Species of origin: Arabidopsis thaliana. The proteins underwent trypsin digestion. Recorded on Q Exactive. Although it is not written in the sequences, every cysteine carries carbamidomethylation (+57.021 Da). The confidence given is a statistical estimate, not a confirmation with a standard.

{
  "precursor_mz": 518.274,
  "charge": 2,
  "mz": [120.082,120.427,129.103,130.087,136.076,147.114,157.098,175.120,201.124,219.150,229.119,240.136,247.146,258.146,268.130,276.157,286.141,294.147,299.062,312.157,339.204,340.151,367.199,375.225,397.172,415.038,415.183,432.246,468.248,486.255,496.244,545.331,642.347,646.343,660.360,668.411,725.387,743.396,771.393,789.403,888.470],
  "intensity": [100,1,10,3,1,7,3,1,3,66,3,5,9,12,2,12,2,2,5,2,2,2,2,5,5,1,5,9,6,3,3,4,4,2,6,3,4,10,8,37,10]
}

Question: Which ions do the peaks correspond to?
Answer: y1 at 147.114, y2 at 276.157, y3 at 375.225, y4 at 432.246, y5 at 545.331, y6 at 660.360, y7 at 789.403, y8 at 888.470, b2 at 247.146, y1-H2O at 129.103, y1-NH3 at 130.087, y2-H2O at 258.146, y6-H2O at 642.347, y7-H2O at 771.393, a2 at 219.150, internal GV at 157.098, internal VE-CO at 201.124, internal VE at 229.119, internal S[Formyl]LG-H2O at 268.130, internal S[Formyl]LG at 286.141, internal ES[Formyl]LG at 415.183, imm. F at 120.082

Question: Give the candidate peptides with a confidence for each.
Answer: FVES[Formyl]LGVEK
Posterior probability: 0.90